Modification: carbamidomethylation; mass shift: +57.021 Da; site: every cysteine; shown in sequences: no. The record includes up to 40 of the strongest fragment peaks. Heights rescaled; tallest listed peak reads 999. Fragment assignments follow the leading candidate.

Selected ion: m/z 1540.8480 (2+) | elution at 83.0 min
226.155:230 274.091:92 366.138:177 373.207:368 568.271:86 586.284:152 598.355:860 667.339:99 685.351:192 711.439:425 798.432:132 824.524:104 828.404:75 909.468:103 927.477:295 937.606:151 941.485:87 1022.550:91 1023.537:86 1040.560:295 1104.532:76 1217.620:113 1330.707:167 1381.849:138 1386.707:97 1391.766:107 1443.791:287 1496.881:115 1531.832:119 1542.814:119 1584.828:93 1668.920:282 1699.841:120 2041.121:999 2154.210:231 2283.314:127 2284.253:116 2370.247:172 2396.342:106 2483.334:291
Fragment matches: y_3 = 373.207, y_5 = 598.355, y_6 = 711.439, y_7 = 824.524, y_8 = 937.606, y_12 = 1381.849, y_13 = 1496.881, y_15 = 1668.920, y_18 = 2041.121, y_19 = 2154.210, y_21 = 2396.342, b_6 = 586.284, b_7 = 685.351, b_8 = 798.432, b_9 = 927.477, b_10 = 1040.560, b_15 = 1584.828, b_16 = 1699.841, b_22 = 2370.247, b_23 = 2483.334, b_6-18 = 568.271, b_7-18 = 667.339, b_9-18 = 909.468, b_10-18 = 1022.550, b_10-17 = 1023.537, precursor-18^2 = 1531.832, internal PK = 226.155
Candidate: VAEGTQVLELPFKGDDITMVLILPKPEK [probable]
Elemental formula: C141H234N32O42S
Matched intensity: 79%
Neutral mass: 3079.681 Da
Stretches of unproven order: V1-Q6, P11-K13, G14-D15, I17-V20, P24-K25, P26-K28

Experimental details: The sample was prepared from Homo sapiens. Conditions of this sample: material: depleted plasma; time: baseline; treatment: none (pre-treatment); clinical group: axial spondyloarthritis, responder. The peptides come from proteins digested with trypsin. Data acquired on Q Exactive HF.